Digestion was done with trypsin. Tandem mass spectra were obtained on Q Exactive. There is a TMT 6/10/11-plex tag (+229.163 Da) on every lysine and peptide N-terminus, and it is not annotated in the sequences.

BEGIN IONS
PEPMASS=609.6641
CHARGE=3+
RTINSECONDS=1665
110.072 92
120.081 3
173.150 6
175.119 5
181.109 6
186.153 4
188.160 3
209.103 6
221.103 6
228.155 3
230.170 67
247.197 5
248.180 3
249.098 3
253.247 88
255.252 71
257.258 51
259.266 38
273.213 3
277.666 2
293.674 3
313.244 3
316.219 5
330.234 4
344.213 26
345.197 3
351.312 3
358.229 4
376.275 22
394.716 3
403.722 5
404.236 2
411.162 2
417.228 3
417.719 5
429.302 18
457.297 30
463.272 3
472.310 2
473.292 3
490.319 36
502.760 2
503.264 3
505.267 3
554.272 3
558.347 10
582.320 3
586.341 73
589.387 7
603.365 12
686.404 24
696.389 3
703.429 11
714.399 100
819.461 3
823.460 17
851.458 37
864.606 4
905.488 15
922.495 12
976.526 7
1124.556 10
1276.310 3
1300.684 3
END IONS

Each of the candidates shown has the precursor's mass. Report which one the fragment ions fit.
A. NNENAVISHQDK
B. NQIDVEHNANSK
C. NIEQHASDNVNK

C

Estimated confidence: 99%
Fragment ions: 714.399 is b4, 110.072 is Imm-H, 586.341 is b3, 230.170 is cleaved tag, 851.458 is b5, 490.319 is y2, 457.297 is b2, 344.213 is b1, 686.404 is y4-NH3, 376.275 is y1, 429.302 is a2, 823.460 is a5, 905.488 is y6, 922.495 is b6, 703.429 is y4, 1124.556 is b8, 558.347 is a3, 589.387 is y3, 976.526 is y7, 209.103 is int(HA), 181.109 is int(HA-CO), 417.719 is b5-NH3²⁺, 316.219 is a1, 473.292 is y2-NH3, 417.228 is b5-H2O²⁺, 696.389 is b4-H2O, 505.267 is b7²⁺, 554.272 is b8-NH3²⁺, 472.310 is y2-H2O, 411.162 is int(HASD)